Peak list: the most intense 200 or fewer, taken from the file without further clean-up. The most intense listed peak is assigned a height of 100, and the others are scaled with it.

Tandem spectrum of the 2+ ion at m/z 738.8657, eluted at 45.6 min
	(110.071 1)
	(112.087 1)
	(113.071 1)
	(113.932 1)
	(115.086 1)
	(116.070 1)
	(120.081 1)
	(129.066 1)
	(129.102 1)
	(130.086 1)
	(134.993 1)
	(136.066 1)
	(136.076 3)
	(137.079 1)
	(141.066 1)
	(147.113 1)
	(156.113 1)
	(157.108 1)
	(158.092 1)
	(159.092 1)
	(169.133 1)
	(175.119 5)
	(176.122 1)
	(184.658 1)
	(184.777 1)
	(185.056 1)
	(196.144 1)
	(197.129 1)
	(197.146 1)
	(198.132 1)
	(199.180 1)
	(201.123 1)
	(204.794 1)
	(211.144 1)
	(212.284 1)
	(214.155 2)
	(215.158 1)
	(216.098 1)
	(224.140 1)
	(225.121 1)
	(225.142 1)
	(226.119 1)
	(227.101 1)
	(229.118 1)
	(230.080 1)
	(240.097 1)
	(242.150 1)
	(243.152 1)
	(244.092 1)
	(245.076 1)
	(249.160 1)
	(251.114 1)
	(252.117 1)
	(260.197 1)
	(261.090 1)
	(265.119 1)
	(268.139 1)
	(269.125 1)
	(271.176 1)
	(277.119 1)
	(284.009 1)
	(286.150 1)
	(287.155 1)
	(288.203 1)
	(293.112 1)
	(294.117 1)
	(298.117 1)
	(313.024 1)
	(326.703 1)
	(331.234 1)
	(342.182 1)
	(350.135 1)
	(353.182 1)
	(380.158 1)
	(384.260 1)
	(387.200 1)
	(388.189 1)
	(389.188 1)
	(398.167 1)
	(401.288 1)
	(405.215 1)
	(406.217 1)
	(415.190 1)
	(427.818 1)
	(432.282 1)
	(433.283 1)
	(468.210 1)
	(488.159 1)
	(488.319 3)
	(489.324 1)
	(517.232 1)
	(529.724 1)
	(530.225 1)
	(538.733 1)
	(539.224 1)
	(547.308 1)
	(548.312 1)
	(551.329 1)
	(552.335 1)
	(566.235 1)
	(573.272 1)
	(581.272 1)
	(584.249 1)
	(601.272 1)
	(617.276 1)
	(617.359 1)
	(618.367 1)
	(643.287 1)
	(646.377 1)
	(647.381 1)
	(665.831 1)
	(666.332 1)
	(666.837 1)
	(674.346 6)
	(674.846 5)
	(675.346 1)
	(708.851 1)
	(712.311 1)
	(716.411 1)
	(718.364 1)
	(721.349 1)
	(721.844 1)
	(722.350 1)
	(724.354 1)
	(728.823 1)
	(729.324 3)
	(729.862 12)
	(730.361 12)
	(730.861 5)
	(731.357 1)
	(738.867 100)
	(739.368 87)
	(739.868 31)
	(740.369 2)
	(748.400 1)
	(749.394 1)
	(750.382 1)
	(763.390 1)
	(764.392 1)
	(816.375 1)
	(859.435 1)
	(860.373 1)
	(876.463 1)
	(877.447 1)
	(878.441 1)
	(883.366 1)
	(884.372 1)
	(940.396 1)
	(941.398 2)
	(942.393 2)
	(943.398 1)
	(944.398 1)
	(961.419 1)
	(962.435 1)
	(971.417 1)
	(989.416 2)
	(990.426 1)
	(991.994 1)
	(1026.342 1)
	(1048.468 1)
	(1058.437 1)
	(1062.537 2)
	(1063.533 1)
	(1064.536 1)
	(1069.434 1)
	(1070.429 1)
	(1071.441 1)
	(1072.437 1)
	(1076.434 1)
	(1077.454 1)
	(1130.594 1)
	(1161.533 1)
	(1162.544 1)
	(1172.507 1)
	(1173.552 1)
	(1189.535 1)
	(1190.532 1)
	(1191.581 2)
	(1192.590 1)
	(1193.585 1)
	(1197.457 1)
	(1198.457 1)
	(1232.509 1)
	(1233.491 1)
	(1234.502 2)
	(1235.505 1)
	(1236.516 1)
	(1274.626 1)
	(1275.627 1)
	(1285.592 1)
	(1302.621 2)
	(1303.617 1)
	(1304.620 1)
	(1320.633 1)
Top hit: EREWQMESLIR (secure)
Mods: none | Formula: C63H101N19O20S | Theoretical neutral mass: 1475.7191 Da | Share of listed intensity explained: 87% | From protein: Intraflagellar transport protein 122 homolog (IFT122, Q9HBG6) | Neutral mass: 1475.717 Da
Peaks accounted for: 112.087 -> Imm-R-NH3 | 157.108 -> y_1-H2O | 158.092 -> y_1-NH3 | 159.092 -> Imm-W | 175.119 -> y_1 | 176.122 -> y_1 isotope | 201.123 -> int SL | 261.090 -> int ME | 268.139 -> b_2-H2O | 269.125 -> b_2-NH3 | 271.176 -> y_2-NH3 | 286.150 -> b_2 | 287.155 -> b_2 isotope | 288.203 -> y_2 | 384.260 -> y_3-NH3 | 387.200 -> a_3 | 398.167 -> b_3-NH3 | 401.288 -> y_3 | 415.190 -> b_3 | 488.319 -> y_4 | 489.324 -> y_4 isotope | 529.724 -> b_8-H2O++ | 530.225 -> b_8-H2O++ isotope | 538.733 -> b_8++ | 584.249 -> b_4-NH3 | 601.272 -> b_4 | 617.359 -> y_5 | 618.367 -> y_5 isotope | 665.831 -> y_10-NH3++ | 666.332 -> y_10-NH3++ isotope | 666.837 -> y_10-NH3++ 2nd isotope | 674.346 -> y_10++ | 674.846 -> y_10++ isotope | 675.346 -> y_10++ 2nd isotope | 712.311 -> b_5-NH3 | 729.324 -> b_5 | 729.862 -> precursor-H2O++ | 730.361 -> precursor-H2O++ isotope | 730.861 -> precursor-H2O++ 2nd isotope | 731.357 -> precursor-H2O++ 3rd isotope | 738.867 -> precursor++ | 739.368 -> precursor++ isotope | 739.868 -> precursor++ 2nd isotope | 740.369 -> precursor++ 3rd isotope | 748.400 -> y_6 | 859.435 -> y_7-NH3 | 860.373 -> b_6 | 876.463 -> y_7 | 961.419 -> a_7 | 971.417 -> b_7-H2O | 989.416 -> b_7 | 990.426 -> b_7 isotope | 1058.437 -> b_8-H2O | 1062.537 -> y_8 | 1063.533 -> y_8 isotope | 1064.536 -> y_8 2nd isotope | 1076.434 -> b_8 | 1161.533 -> a_9 | 1162.544 -> a_9 isotope | 1172.507 -> b_9-NH3 | 1189.535 -> b_9 | 1190.532 -> b_9 isotope | 1191.581 -> y_9 | 1192.590 -> y_9 isotope | 1193.585 -> y_9 2nd isotope | 1274.626 -> a_10 | 1275.627 -> a_10 isotope | 1285.592 -> b_10-NH3 | 1302.621 -> b_10 | 1303.617 -> b_10 isotope | 1304.620 -> b_10 2nd isotope

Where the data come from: The sample is from Homo sapiens. Enzyme used for proteolysis: trypsin. Peptides were fragmented with HCD.